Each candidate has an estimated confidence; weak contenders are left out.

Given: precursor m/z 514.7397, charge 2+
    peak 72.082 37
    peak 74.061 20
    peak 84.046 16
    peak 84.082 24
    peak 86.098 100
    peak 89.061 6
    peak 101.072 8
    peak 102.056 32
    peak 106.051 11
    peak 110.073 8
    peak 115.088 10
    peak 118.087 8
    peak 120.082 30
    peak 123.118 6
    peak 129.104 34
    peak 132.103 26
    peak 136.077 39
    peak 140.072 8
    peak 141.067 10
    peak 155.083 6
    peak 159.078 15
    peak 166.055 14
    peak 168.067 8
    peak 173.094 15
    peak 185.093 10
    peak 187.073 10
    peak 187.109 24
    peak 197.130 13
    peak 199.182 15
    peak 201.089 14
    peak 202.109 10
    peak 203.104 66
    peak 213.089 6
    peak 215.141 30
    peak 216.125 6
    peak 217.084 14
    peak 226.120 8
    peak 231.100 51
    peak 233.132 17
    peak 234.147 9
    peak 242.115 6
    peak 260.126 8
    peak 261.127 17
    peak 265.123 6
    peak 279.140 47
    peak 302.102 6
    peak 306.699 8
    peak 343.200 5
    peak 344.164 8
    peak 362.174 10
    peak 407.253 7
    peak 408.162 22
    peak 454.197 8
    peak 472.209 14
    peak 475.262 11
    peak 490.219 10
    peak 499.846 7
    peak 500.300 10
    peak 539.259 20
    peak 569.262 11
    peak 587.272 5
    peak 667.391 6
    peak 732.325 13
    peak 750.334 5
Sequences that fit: {"TETGTPYM[+15.9949]L": "confident, 99%"}
Modified residues: oxidation on M8
Molecular formula: C44H69N9O17S
Calculated monoisotopic mass: 1027.4532 Da
Precursor mass error: +11.3 ppm
Cleavages seen: 5 of 8
Organism: Homo sapiens
Observed mass: 1027.465 Da
Peak labels: 74.061 is a(1), 84.046 is immonium E-H2O, 86.098 is immonium L/I, 102.056 is immonium E, 132.103 is y(1), 136.077 is immonium Y, 141.067 is internal TG-H2O, 159.078 is internal TG, 203.104 is a(2), 213.089 is b(2)-H2O, 215.141 is y(2)-CH4SO, 231.100 is b(2), 242.115 is internal TGT-H2O, 260.126 is internal TGT, 261.127 is y(2)-H2O, 279.140 is y(2), 344.164 is internal TPY-H2O, 362.174 is internal TPY, 408.162 is internal PYM[+15.9949], 472.209 is b(5)-H2O, 475.262 is y(4)-CH4SO, 490.219 is b(5), 539.259 is y(4), 569.262 is b(6)-H2O, 587.272 is b(6), 732.325 is b(7)-H2O, 750.334 is b(7)

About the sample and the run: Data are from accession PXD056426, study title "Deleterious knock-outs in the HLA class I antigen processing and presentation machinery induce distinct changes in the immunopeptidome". Origin (species): Homo sapiens. The sample: strain: HAP1; material: cultured cells; extract: HLA class I immunopeptides (W6/32 immunoprecipitation). The analysis was done without digesting the sample with a protease. The measurements used Q Exactive HF as the mass spectrometer and HCD for fragmentation.